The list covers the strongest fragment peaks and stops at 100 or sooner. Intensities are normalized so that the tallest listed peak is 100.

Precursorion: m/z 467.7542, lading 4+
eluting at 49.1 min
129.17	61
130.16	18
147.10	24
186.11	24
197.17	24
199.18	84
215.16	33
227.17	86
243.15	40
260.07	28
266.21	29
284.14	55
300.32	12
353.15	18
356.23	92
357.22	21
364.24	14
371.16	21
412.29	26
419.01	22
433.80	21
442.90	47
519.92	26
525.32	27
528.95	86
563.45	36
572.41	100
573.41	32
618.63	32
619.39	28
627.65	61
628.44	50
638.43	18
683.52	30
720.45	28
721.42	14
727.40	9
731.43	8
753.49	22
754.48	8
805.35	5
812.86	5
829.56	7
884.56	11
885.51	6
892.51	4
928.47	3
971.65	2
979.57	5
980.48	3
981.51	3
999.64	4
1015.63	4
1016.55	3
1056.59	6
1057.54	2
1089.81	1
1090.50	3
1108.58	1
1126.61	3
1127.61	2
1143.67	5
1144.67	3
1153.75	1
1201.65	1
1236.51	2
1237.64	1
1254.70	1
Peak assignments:
  572.41 y(10)²⁺
  356.23 b(3)
  227.17 b(2)
  528.95 y(9)²⁺
  199.18 a(2)
  129.17 y(1)-H2O
  284.14 y(2)
  442.90 y(7)²⁺
  563.45 y(10)-H2O²⁺
  266.21 y(2)-H2O
  525.32 y(4)
  519.92 y(9)-H2O²⁺
  412.29 y(3)
  147.10 y(1)
  753.49 y(6)
  357.22 b(3) 13C
  353.15 y(9)³⁺
  638.43 y(5)
  884.56 y(7)
  754.48 y(6) 13C
  1056.59 y(9)
  885.51 y(7) 13C
  1143.67 y(10)
  999.64 y(8)
  1126.61 y(10)-NH3
  1144.67 y(10) 13C
  1057.54 y(9) 13C
  1127.61 y(10)-NH3 13C
Best candidate: ILELQQSGDMDILKHK
Match confidence: 0.99
Share of listed intensity explained: 60%
Bonds covered: 12 of 15
From protein: Glutamate receptor ionotropic, delta-2 (Grid2, Q61625)
Organism: Mus musculus
Neutral mass: 1866.988 Da
Stretches of unproven order: L4-Q6

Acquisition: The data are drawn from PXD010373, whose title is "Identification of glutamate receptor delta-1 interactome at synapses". The sample was prepared from Mus musculus. Conditions of this sample: strain: Swiss; material: brain synaptic membrane fraction; time: postnatal day 15; extract: immunoprecipitation, on-bead tryptic digest. The proteins had been digested by trypsin. Spectra from Orbitrap Fusion Lumos, fragmentation method HCD. Fragments were measured at unit resolution, so match them within 0.5 m/z.